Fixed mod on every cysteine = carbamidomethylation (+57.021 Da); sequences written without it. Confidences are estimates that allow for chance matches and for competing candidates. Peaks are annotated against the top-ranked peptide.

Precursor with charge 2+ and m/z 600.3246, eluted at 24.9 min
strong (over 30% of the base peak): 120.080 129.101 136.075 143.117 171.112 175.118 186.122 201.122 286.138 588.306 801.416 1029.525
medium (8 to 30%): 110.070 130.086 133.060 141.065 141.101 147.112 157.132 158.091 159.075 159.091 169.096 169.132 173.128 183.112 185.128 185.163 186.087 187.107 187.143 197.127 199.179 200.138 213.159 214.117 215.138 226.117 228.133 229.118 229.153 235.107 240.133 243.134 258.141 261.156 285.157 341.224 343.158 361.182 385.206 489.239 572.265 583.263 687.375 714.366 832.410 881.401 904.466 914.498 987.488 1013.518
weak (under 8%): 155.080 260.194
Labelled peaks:
y1 +R 175.118
y3 +GE 361.182
y4 +Q 489.239
y5 +V 588.306
y6 +V 687.375
y7 +N 801.416
y8 +I 914.498
y9 +D 1029.525
b2 +AV 171.112
b3 +D 286.138
y1-NH3 158.091
a2 143.117
a3 258.141
int(DIN) 343.158
Possible peptides:
- AVDINVVQGER (confident)
Molecular formula: C50H86N16O18 | Intensity explained: 39% | Cleavages seen: 8 of 10 | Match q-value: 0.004 | Peptide ends: one end was not made by the enzyme | Stretches of unproven order: A1-V2, G9-E10

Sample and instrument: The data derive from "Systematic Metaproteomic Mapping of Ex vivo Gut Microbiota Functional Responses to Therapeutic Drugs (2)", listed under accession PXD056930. Sample conditions: organism: human gut metagenome; material: feces (ex vivo cultured gut microbiota). Digestion enzyme: trypsin. The mass spectrometer used was Orbitrap Exploris 480, with HCD as the fragmentation method.